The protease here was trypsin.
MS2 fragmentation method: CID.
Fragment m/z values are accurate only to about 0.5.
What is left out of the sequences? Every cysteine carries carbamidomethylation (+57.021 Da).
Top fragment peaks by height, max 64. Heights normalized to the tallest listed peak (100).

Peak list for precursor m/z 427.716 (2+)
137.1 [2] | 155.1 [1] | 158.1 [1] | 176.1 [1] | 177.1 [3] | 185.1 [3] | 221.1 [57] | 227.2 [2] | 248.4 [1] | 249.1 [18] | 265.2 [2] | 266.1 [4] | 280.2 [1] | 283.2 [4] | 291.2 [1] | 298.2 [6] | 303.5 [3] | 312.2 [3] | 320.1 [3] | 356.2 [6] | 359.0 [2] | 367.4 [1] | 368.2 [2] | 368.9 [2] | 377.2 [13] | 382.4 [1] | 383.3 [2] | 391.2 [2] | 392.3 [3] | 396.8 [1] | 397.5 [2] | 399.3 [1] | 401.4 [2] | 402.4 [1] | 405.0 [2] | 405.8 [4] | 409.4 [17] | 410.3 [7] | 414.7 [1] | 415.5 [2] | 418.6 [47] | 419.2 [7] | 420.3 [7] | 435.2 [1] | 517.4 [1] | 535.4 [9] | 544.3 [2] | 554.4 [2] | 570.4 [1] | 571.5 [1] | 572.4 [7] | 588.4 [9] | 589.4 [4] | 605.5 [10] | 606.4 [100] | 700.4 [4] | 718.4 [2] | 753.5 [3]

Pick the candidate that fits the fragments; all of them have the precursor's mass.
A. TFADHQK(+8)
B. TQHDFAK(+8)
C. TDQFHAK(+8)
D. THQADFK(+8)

Answer A: TFADHQK(+8).

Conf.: 99%
Matched peaks: a2 at 221.1, b2 at 249.1, y2-H2O at 265.2, y2-NH3 at 266.1, y2 at 283.2, b3 at 320.1, y6^2 at 377.2, prec-H2O^2 at 418.6, y3 at 420.3, y4 at 535.4, a5 at 544.3, b5 at 572.4, y5-H2O at 588.4, y5 at 606.4, b6 at 700.4, y6 at 753.5